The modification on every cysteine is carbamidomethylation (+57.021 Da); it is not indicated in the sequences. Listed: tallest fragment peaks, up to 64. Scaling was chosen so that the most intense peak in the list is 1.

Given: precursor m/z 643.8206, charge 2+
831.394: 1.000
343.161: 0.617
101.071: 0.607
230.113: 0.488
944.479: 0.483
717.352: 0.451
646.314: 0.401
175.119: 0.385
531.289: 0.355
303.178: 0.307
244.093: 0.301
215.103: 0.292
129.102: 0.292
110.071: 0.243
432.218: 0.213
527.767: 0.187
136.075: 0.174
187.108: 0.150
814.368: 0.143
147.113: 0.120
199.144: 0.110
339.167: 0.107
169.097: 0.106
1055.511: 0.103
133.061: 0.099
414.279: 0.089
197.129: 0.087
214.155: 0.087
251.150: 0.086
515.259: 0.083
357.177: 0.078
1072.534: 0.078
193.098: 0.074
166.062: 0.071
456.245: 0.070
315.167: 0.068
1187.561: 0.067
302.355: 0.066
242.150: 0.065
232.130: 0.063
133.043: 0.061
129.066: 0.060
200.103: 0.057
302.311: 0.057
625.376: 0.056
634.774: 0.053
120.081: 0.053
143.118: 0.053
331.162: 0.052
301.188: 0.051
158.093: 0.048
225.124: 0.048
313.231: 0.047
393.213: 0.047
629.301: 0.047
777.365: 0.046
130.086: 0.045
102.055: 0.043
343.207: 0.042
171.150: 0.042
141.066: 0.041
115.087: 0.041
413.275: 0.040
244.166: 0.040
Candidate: VDQLNADVEQR
Confidence in the match: 0.99
Mods: none | Molecular formula: C52H87N17O21 | Precursor error: +0.3 ppm | Explained intensity: 66% | Bond coverage: 10 of 10 | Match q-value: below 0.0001 | Precursor neutral mass: 1285.627 Da | Residues whose order the peaks leave open: none
Annotated peaks: 831.39 (y7); 343.16 (b3); 101.07 (imm Q); 944.48 (y8); 717.35 (y6); 646.31 (y5); 175.12 (y1); 531.29 (y4); 303.18 (y2); 244.09 (DQ internal); 215.10 (b2); 432.22 (y3); 527.77 (y9-H2O²⁺); 187.11 (a2); 814.37 (y7-NH3); 1055.51 (y9-NH3); 214.16 (QL-CO internal); 357.18 (DQL internal); 1072.53 (y9); 456.25 (b4); 315.17 (a3); 1187.56 (y10); 242.15 (QL internal); 158.09 (y1-NH3); 102.06 (imm E)

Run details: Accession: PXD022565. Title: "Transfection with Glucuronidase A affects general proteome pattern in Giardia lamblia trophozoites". Organism: Giardia duodenalis assemblage B. The study tests how stable transfection with a plasmid expressing a foreign gene (E. coli glucuronidase A, GusA, with a puromycin resistance marker) changes the whole proteome of Giardia lamblia WBC6 trophozoites. Untransfected and GusA-transfected trophozoites were compared by label-free shotgun proteomics with three biological replicates each and three repeat injections. The sample: strain: WBC6; material: trophozoites; genotype: wild type (untransfected); medium: modified TYI-S-33. Digestion was done with trypsin. Fragment spectra were generated by HCD and measured on Q Exactive HF.